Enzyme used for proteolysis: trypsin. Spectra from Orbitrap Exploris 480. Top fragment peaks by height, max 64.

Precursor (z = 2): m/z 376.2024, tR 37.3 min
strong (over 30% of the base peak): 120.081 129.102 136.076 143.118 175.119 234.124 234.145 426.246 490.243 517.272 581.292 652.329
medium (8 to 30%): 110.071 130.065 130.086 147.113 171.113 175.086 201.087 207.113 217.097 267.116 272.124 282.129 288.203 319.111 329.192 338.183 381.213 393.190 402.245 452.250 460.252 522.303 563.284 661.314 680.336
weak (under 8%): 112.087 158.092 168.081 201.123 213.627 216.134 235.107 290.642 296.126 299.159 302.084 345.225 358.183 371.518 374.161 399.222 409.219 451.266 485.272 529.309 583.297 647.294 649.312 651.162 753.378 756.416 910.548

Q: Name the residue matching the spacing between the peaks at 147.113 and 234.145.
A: The match is serine (S): gap 87.032, residue mass 87.032.

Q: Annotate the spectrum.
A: immonium F 120.081 | y1-H2O 129.102 | y1-NH3 130.086 | a2 143.118 | y1 147.113 | b2 171.113 | y2-H2O 216.134 | y2 234.145 | int AEA 272.124 | y3 381.213 | y4 452.250 | y5-H2O 563.284 | y5 581.292 | y6 652.329

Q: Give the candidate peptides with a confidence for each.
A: VAEAFSK
Certainty: very strong

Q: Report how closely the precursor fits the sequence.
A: Calculation gives m/z 376.2029, hence an error of -1.3 ppm.

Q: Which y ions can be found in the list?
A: y1, y2, y3, y4, y5 and y6.